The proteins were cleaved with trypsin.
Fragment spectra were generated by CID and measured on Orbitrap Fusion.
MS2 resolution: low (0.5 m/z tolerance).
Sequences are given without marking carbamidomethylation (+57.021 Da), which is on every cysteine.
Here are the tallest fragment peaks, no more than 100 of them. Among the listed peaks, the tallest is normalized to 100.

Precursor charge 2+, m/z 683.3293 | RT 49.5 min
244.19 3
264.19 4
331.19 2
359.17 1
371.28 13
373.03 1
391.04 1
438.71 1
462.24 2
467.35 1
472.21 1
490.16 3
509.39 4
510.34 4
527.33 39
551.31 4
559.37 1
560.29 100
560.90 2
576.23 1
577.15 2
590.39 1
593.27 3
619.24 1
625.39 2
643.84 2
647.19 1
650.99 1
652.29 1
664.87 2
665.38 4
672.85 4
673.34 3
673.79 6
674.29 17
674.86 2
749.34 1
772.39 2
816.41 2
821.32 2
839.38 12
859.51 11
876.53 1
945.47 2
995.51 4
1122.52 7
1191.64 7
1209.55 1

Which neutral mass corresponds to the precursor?
First m/z − 1.00728, then × 2: 1364.644 Da.

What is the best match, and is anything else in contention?
1. MDSGVSFDRPVR (99%)

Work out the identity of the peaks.
y3 = 371.28; y4 = 527.33; y10 2+ = 560.29; b5 = 490.16; b8 = 839.38; b9 = 995.51; b11 = 1191.64; y4-H2O = 509.39; y4-NH3 = 510.34; y5-NH3 = 625.39; y7-NH3 = 859.51; y10-H2O 2+ = 551.31; b8-H2O = 821.32; prec-H2O 2+ = 674.29

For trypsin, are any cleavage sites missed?
None present.

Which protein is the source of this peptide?
Light harvesting protein (AB1Y20_008348, A0AB34IR02), residues 28 to 39.